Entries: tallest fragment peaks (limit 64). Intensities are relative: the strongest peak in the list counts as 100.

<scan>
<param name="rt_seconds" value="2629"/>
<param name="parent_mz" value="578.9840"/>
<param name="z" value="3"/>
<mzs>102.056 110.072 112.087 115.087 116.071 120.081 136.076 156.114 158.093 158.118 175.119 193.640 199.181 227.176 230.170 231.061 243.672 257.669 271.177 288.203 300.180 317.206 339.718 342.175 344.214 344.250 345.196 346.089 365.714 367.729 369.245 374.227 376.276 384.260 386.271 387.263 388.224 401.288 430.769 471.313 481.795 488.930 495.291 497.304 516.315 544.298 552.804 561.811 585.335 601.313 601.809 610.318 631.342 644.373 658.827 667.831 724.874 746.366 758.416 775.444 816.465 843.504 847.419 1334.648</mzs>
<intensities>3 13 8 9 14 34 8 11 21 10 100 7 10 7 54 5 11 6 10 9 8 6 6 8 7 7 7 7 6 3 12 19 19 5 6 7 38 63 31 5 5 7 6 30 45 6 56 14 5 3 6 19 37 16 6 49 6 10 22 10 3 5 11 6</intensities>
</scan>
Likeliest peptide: [TMT6plex]-RQFNLTDDDLLR - near certain, 99%
Precursor mass error: +2.2 ppm | Intensity explained: 72% | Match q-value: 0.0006 | Observed mass: 1733.930 Da
Annotation:
| m/z | ion |
|---|---|
| 175.119 | y1 |
| 401.288 | y3 |
| 552.804 | b7^2 |
| 230.170 | intact tag |
| 667.831 | b9^2 |
| 516.315 | y4 |
| 388.224 | b4^2 |
| 631.342 | y5 |
| 120.081 | imm(F) |
| 497.304 | b2-NH3 |
| 758.416 | b4-NH3 |
| 158.093 | y1-NH3 |
| 610.318 | b8^2 |
| 644.373 | b3-NH3 |
| 847.419 | y7 |
| 746.366 | y6 |
| 271.177 | y2-NH3 |
| 775.444 | b4 |
| 199.181 | internal LL-CO |
| 288.203 | y2 |
| 112.087 | imm(R-NH3) |
| 193.640 | b1^2 |
| 346.089 | internal DDD |
| 227.176 | internal LL |
| 601.809 | b8-NH3^2 |
| 386.271 | b1 |
| 495.291 | b6^2 |
| 257.669 | b2^2 |
| 1334.648 | b9 |
| 658.827 | b9-H2O^2 |
| 384.260 | y3-NH3 |
| 231.061 | internal DD |
| 601.313 | b8-H2O^2 |

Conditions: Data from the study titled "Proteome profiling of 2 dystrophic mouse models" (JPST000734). Organism(s): Mus musculus. The sample: strain: C57BL/6 background; material: tibialis anterior muscle; health: mixed: healthy and Duchenne muscular dystrophy models; time: 16 weeks of age; multiplexed genotypes: wild type, mdx, mdx52 (3 mice each); fraction: IEF fraction 38. The peptides come from proteins digested with trypsin. Instrument and fragmentation method: Q Exactive, HCD.